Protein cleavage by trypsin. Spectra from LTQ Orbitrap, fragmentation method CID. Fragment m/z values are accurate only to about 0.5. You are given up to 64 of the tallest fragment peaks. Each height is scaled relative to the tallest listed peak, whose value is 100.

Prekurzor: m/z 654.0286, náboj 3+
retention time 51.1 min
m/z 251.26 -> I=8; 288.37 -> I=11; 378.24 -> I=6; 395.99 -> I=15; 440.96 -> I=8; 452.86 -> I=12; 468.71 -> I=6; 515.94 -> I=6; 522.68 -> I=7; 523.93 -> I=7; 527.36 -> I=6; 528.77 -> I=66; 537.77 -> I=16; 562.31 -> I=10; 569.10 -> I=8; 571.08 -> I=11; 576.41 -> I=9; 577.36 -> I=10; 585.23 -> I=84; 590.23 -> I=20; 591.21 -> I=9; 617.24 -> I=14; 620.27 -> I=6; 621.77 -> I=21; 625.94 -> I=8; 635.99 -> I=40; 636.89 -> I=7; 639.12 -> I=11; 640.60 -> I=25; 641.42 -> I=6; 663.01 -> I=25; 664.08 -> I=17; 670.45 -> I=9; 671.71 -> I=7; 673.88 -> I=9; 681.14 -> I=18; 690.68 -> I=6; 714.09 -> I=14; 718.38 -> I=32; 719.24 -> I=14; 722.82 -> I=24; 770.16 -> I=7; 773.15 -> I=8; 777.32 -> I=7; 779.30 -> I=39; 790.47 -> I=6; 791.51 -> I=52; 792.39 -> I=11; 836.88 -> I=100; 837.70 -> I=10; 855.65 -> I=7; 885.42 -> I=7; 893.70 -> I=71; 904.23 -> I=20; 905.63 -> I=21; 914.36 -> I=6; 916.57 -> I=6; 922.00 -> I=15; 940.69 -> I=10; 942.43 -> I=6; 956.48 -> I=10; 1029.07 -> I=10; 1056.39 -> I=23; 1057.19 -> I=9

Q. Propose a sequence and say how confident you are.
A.
1) KNFNLTPAGIIQM(+15.99)LDLR: 99%

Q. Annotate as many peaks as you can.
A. 452.86 [y(7)(2+)], 528.77 [b(10)(2+)], 537.77 [y(9)(2+)], 576.41 [b(11)-18(2+)], 585.23 [b(11)(2+)], 617.24 [b(5)], 621.77 [y(11)(2+)], 718.38 [b(6)], 719.24 [b(6)+i], 722.82 [b(13)(2+)], 779.30 [b(14)(2+)], 791.51 [y(6)], 792.39 [y(6)+i], 836.88 [b(15)(2+)], 893.70 [b(16)(2+)], 904.23 [y(7)], 916.57 [y(16)(2+)], 1056.39 [b(10)], 1057.19 [b(10)+i]

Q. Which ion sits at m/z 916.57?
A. The peak at m/z 916.57 is the ion y(16)(2+), which here means the last 16 residues (NFNLTPAGIIQMLDLR), charge 2+.